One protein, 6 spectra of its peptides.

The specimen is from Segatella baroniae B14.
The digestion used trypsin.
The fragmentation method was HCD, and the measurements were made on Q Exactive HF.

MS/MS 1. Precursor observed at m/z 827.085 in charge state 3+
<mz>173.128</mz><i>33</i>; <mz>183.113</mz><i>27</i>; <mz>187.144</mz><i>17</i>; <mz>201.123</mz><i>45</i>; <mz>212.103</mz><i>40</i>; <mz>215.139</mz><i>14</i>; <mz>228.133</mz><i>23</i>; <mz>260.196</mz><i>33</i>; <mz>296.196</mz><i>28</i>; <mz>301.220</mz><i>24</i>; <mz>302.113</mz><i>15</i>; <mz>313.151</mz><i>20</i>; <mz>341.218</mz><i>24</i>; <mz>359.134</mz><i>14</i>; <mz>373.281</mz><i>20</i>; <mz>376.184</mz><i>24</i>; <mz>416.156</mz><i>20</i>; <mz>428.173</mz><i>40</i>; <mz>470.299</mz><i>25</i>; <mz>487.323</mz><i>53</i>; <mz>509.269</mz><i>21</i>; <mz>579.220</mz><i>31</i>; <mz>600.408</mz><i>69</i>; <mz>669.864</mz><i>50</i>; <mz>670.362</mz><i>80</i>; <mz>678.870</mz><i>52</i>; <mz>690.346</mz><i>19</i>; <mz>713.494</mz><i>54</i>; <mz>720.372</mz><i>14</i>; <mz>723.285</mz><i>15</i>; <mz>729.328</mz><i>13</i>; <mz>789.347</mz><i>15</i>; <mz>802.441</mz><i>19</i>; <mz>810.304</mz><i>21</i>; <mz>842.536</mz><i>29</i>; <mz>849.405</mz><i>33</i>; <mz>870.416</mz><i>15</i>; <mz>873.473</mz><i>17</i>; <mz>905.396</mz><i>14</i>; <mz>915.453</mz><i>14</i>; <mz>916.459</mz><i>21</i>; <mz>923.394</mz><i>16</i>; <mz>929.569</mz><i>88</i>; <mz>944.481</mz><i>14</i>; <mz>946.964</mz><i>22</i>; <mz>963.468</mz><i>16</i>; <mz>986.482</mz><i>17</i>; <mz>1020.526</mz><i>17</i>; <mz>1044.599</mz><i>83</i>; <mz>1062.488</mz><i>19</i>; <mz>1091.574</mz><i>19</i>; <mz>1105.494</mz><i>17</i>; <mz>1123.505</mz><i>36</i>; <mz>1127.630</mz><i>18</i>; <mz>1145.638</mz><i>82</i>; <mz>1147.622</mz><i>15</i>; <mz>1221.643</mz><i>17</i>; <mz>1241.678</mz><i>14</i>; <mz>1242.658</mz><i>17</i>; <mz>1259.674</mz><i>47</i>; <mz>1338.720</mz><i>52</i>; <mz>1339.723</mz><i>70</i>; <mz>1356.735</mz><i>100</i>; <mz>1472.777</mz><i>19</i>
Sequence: VTLSGSYGGWDPNTDSEILNLLK
Confidence: 0.99
Close rivals: none
Assignments: y2+ 260.196 | y3+ 373.281 | y3++ 187.144 | y4+ 487.323 | y5+ 600.408 | y6+ 713.494 | y7+ 842.536 | y8+ 929.569 | y9+ 1044.599 | y10+ 1145.638 | y11+ 1259.674 | y12+ 1356.735 | y12++ 678.870 | b2+ 201.123 | b11+ 1123.505 | y4-NH3+ 470.299 | y10-H2O+ 1127.630 | y11-H2O+ 1241.678 | y11-NH3+ 1242.658 | y12-H2O+ 1338.720 | y12-NH3+ 1339.723 | y12-H2O++ 669.864 | y12-NH3++ 670.362 | b2-H2O+ 183.113 | b3-H2O+ 296.196 | b7-H2O+ 690.346 | b11-H2O+ 1105.494 | a2+ 173.128 | internal PN 212.103 | internal TL 215.139 | internal LN 228.133 | internal WD 302.113 | internal PNT 313.151 | internal ILN 341.218 | internal GWD 359.134 | internal GGWD 416.156

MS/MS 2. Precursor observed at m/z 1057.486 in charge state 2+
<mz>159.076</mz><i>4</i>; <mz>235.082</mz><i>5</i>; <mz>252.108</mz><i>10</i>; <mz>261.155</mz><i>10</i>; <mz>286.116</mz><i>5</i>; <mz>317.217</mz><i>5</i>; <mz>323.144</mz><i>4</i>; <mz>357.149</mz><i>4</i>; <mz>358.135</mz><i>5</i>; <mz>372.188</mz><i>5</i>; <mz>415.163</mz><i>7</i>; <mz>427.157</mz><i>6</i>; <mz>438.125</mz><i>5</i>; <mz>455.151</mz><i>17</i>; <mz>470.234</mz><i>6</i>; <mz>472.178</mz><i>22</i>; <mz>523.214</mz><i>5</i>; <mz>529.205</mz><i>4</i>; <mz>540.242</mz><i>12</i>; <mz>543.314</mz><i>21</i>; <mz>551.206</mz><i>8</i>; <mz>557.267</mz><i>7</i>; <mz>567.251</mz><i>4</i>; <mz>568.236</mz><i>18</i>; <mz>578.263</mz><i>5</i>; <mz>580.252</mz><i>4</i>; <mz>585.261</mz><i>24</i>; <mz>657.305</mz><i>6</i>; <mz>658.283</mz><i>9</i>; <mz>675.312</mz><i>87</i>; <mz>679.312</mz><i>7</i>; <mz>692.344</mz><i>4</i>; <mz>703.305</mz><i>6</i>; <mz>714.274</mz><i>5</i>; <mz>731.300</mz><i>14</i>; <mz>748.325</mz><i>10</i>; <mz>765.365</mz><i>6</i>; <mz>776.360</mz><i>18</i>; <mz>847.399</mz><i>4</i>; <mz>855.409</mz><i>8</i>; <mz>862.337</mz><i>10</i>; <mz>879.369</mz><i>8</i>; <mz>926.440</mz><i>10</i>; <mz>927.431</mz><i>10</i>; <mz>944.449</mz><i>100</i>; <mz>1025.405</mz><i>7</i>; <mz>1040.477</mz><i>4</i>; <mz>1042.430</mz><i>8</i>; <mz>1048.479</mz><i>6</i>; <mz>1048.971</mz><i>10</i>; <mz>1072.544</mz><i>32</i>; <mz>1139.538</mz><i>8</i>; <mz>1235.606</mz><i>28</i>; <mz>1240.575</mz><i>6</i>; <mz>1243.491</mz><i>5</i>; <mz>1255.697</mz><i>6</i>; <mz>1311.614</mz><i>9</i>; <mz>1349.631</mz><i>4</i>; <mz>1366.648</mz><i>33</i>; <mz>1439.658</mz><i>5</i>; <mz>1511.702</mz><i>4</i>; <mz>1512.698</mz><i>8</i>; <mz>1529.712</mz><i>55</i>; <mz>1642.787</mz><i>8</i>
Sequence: DAGNNIYMYKPATPGMENK
Confidence: 0.99
Close rivals: none
Assignments: y2+ 261.155 | y5+ 578.263 | y6+ 675.312 | y7+ 776.360 | y8+ 847.399 | y9+ 944.449 | y10+ 1072.544 | y11+ 1235.606 | y12+ 1366.648 | y13+ 1529.712 | y13++ 765.365 | y14+ 1642.787 | b4+ 358.135 | b5+ 472.178 | b6+ 585.261 | b7+ 748.325 | b8+ 879.369 | b9+ 1042.430 | b13+ 1439.658 | y3-H2O+ 372.188 | y6-H2O+ 657.305 | y6-NH3+ 658.283 | y9-H2O+ 926.440 | y12-NH3+ 1349.631 | y13-H2O+ 1511.702 | b5-NH3+ 455.151 | b6-H2O+ 567.251 | b6-NH3+ 568.236 | b7-NH3+ 731.300 | b8-NH3+ 862.337 | b9-NH3+ 1025.405 | a2+ 159.076 | a6+ 557.267 | prec-H2O++ 1048.479 | prec-NH3++ 1048.971 | internal GNN 286.116 | internal AGNN 357.149 | internal PGME 415.163 | internal PGMEN 529.205 | y13-H2O+ isotope 1512.698

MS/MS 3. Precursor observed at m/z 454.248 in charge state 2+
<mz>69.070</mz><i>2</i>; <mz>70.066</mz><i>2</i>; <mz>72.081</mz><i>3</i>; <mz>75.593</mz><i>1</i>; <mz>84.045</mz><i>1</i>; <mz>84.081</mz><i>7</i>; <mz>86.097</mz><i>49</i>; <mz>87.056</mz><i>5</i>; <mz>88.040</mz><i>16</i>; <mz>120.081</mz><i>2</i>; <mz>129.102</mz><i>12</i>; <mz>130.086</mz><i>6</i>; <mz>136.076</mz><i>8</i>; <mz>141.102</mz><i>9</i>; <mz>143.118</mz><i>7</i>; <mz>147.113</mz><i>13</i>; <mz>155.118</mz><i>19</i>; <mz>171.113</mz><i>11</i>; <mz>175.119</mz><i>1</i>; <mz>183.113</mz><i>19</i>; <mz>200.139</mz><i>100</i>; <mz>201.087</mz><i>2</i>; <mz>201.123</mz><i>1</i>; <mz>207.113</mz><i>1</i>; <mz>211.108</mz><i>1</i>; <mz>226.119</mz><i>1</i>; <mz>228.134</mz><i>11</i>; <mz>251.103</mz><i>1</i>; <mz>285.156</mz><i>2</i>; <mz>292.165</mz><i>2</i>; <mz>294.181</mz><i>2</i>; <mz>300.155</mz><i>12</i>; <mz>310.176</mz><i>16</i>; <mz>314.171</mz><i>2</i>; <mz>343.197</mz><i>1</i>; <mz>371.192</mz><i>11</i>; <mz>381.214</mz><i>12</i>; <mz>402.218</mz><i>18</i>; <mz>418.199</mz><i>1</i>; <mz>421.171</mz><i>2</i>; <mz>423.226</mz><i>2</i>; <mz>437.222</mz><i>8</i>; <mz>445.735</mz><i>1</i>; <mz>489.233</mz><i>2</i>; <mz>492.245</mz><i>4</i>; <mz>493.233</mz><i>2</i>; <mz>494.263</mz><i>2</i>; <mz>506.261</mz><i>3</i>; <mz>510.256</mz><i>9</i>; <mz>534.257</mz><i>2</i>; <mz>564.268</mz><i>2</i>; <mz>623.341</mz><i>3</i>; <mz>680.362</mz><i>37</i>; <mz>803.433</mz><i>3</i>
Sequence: NIGIEAYK
Confidence: 0.99
Close rivals: none
Assignments: y1+ 147.113 | y2+ 310.176 | y3+ 381.214 | y4+ 510.256 | y5+ 623.341 | y6+ 680.362 | b2+ 228.134 | b3+ 285.156 | y1-H2O+ 129.102 | y1-NH3+ 130.086 | y2-H2O+ 292.165 | y4-H2O+ 492.245 | y4-NH3+ 493.233 | b2-NH3+ 211.108 | a1+ 87.056 | a2+ 200.139 | prec-NH3++ 445.735 | internal IG-CO 143.118 | internal IG 171.113 | internal EA 201.087 | internal GIE 300.155 | internal IEA 314.171 | internal GIEA 371.192 | imm E-H2O 84.045 | imm K-NH3 84.081 | imm L/I 86.097 | imm Y 136.076

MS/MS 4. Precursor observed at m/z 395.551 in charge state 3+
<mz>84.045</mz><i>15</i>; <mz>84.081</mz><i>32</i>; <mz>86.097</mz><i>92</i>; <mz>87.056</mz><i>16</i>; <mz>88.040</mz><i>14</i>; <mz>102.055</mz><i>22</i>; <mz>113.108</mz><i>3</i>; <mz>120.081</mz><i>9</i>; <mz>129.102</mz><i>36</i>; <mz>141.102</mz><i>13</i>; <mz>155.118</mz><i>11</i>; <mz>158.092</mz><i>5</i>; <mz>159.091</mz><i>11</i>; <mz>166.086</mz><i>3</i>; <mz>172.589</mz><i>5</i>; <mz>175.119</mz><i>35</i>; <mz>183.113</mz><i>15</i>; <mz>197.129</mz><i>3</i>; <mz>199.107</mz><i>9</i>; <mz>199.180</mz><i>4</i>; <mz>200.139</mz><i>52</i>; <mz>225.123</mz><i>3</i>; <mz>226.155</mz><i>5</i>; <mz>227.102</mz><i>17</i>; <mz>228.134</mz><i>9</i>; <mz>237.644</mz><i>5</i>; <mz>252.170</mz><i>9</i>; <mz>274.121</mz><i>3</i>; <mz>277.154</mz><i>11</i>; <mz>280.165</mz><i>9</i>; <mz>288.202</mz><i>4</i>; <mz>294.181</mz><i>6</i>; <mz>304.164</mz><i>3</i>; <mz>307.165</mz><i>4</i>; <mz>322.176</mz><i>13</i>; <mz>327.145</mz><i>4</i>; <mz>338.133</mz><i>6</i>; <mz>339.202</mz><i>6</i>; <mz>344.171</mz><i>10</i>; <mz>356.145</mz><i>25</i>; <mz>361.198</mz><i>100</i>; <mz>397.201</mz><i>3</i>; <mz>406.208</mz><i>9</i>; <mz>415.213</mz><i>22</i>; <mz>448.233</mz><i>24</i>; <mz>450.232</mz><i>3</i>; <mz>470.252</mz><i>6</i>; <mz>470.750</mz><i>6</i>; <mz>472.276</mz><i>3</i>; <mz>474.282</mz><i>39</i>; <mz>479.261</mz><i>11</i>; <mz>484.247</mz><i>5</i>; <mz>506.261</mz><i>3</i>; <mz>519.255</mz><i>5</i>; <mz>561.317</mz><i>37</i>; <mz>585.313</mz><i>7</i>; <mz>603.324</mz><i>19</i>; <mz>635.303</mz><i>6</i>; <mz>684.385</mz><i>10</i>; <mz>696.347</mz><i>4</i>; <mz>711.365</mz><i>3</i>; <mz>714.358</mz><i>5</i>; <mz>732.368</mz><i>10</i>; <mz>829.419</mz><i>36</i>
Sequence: NLKPEEIWR
Confidence: 0.99
Close rivals: none
Assignments: y1+ 175.119 | y2+ 361.198 | y3+ 474.282 | y3++ 237.644 | y4+ 603.324 | y5+ 732.368 | y6+ 829.419 | y6++ 415.213 | y7++ 479.261 | b2+ 228.134 | b6+ 711.365 | y1-NH3+ 158.092 | y2-NH3+ 344.171 | y2-NH3++ 172.589 | y4-H2O+ 585.313 | y5-H2O+ 714.358 | y6-H2O++ 406.208 | y7-H2O++ 470.252 | y7-NH3++ 470.750 | b3-NH3+ 339.202 | a1+ 87.056 | a2+ 200.139 | internal PE-CO 199.107 | internal KP 226.155 | internal PE 227.102 | internal PEE-H2O 338.133 | internal PEE 356.145 | imm E-H2O 84.045 | imm K-NH3 84.081 | imm L/I 86.097 | imm E 102.055 | imm W 159.091

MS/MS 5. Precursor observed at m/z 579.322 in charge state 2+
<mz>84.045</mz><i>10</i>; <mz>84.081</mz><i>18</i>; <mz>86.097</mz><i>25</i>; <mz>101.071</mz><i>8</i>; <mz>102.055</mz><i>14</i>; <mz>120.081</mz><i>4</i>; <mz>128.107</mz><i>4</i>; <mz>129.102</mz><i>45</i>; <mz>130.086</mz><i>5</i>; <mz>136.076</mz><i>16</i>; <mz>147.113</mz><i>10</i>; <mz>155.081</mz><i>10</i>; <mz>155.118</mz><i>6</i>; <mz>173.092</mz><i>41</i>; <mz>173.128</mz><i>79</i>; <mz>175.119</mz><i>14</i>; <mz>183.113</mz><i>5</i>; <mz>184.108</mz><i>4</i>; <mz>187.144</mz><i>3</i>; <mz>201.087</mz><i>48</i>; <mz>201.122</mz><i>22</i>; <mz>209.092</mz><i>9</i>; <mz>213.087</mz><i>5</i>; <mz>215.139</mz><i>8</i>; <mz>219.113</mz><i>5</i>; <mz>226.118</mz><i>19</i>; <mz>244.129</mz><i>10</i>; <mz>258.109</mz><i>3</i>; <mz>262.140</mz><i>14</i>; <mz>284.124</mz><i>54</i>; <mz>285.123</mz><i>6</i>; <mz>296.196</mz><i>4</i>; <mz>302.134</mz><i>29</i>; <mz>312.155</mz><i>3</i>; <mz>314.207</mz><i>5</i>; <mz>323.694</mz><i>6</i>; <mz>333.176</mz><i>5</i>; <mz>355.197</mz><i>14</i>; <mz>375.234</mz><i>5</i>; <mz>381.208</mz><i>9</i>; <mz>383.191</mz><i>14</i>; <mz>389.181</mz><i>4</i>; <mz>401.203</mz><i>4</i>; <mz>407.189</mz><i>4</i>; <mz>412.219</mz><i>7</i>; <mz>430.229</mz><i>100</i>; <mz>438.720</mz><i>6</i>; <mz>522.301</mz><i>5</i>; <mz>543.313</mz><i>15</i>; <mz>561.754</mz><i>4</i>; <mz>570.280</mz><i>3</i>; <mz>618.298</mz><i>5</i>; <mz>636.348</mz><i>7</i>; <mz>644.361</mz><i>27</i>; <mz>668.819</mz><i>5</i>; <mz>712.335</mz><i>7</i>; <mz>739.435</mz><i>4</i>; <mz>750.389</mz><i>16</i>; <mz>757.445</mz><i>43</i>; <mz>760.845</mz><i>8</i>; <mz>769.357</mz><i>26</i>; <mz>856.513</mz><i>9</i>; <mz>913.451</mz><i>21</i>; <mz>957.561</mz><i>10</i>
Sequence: AETVLTLPADK
Confidence: 0.99
Close rivals: none
Assignments: y1+ 147.113 | y2+ 262.140 | y3+ 333.176 | y4+ 430.229 | y5+ 543.313 | y6+ 644.361 | y7+ 757.445 | y8+ 856.513 | y9+ 957.561 | b2+ 201.087 | b3+ 302.134 | b4+ 401.203 | y1-H2O+ 129.102 | y1-NH3+ 130.086 | y2-H2O+ 244.129 | y4-H2O+ 412.219 | y7-H2O+ 739.435 | b3-H2O+ 284.124 | b4-H2O+ 383.191 | a2+ 173.092 | internal TV-CO 173.128 | internal TV-H2O 183.113 | internal LT-CO 187.144 | internal TV 201.122 | internal LT 215.139 | internal TVL-H2O 296.196 | internal TVL 314.207 | imm E-H2O 84.045 | imm K-NH3 84.081 | imm L/I 86.097 | imm E 102.055

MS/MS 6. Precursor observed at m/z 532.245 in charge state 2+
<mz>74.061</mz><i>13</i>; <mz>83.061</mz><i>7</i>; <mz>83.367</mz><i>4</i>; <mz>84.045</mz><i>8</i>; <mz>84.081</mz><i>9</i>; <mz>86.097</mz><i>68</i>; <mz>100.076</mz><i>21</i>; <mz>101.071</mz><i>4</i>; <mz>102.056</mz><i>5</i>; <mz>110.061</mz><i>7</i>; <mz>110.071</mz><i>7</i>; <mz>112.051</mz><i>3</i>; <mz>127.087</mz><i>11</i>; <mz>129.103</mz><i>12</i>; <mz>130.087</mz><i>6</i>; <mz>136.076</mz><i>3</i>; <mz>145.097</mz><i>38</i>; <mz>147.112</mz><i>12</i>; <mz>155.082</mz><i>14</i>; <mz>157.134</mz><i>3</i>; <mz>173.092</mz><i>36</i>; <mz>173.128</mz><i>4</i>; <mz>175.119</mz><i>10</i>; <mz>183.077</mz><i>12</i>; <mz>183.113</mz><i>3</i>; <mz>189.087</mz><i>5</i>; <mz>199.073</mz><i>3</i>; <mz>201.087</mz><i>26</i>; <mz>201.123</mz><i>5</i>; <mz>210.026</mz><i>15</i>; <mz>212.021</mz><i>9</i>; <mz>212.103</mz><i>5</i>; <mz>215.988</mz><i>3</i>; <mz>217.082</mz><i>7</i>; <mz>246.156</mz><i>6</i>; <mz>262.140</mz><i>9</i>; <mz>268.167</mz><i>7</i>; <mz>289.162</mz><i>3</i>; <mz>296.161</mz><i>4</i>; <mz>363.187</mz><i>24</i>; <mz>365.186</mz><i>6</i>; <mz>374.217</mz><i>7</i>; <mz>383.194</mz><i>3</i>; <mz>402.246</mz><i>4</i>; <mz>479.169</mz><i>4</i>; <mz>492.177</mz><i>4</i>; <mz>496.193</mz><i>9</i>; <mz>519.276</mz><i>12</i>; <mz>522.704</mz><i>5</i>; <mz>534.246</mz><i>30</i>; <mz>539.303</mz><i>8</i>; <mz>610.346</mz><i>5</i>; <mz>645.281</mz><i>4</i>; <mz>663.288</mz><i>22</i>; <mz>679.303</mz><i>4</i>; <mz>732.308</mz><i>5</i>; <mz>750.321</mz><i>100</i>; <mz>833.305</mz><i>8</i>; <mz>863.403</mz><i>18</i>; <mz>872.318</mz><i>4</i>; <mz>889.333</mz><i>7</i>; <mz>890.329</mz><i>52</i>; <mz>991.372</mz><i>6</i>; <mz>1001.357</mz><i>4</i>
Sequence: EAISEC(+57.02)QAR
Confidence: 0.99
Close rivals: none
Assignments: y1+ 175.119 | y2+ 246.156 | y3+ 374.217 | y4+ 534.246 | y5+ 663.288 | y6+ 750.321 | y7+ 863.403 | b2+ 201.087 | y5-H2O+ 645.281 | y6-H2O+ 732.308 | b2-H2O+ 183.077 | b3-H2O+ 296.161 | b4-H2O+ 383.194 | a1+ 102.056 | a2+ 173.092 | internal IS-CO 173.128 | internal IS-H2O 183.113 | internal SE-CO 189.087 | internal SE-H2O 199.073 | internal IS 201.123 | internal SE 217.082 | imm E-H2O 84.045 | imm L/I 86.097 | imm Q 101.071

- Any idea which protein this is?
  Cytosol non-specific dipeptidase (pepD, D8DT68).

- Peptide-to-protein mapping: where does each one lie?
  NLKPEEIWR (6-14), NIGIEAYK (42-49), DAGNNIYMYKPATPGMENK (50-68), EAISECQAR (237-245), AETVLTLPADK (262-272), VTLSGSYGGWDPNTDSEILNLLK (390-412).

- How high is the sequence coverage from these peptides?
  79 of 485 residues covered (16%).